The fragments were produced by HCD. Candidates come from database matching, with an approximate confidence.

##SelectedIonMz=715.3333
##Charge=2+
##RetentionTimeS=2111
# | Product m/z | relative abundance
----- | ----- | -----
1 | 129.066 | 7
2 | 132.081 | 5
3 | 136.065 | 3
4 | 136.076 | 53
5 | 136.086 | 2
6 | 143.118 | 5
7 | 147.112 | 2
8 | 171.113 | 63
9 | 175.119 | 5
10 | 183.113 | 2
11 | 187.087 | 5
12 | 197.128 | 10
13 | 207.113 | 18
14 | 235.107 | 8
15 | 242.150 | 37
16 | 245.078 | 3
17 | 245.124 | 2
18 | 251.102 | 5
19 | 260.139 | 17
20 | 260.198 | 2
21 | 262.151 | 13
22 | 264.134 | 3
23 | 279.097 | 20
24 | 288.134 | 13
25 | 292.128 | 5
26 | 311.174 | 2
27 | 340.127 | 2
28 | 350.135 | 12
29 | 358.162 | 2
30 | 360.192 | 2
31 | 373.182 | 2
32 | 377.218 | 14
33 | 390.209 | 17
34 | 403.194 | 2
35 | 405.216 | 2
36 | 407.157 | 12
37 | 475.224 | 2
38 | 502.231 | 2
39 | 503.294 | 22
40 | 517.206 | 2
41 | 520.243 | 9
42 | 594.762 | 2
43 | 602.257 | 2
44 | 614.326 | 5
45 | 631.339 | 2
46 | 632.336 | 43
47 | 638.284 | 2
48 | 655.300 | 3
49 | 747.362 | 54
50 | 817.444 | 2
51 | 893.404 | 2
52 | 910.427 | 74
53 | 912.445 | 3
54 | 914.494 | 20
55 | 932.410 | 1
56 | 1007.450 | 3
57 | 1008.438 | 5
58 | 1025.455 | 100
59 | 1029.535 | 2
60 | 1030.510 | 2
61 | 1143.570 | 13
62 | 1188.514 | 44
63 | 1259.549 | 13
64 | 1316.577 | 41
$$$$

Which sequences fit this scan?
1. IGAYDYDELQSR - confident

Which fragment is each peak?
175.12: y(1); 262.15: y(2); 390.21: y(3); 503.29: y(4); 632.34: y(5); 747.36: y(6); 910.43: y(7); 1025.46: y(8); 1188.51: y(9); 594.76: y(9)^2; 1259.55: y(10); 1316.58: y(11); 171.11: b(2); 242.15: b(3); 405.22: b(4); 520.24: b(5); 245.12: y(2)-NH3; 373.18: y(3)-NH3; 614.33: y(5)-H2O; 893.40: y(7)-NH3; 1007.45: y(8)-H2O; 502.23: b(5)-H2O; 143.12: a(2); 377.22: a(4); 129.07: internal GA; 207.11: internal AY-CO; 235.11: internal AY; 245.08: internal DE; 251.10: internal YD-CO; 279.10: internal YD; 292.13: internal GAY; 350.14: internal AYD; 358.16: internal DEL; 407.16: internal GAYD; 136.08: imm. Y

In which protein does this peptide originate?
Noelin (OLFM1, Q99784), residues 199 to 210.

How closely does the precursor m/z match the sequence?
Taking 715.3333 as the calculated m/z, the error equals -0.1 ppm.

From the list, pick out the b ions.
b2, b3, b4 and b5.

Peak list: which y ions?
y1, y2, y3, y4, y5, y6, y7, y8, y9, y10 and y11.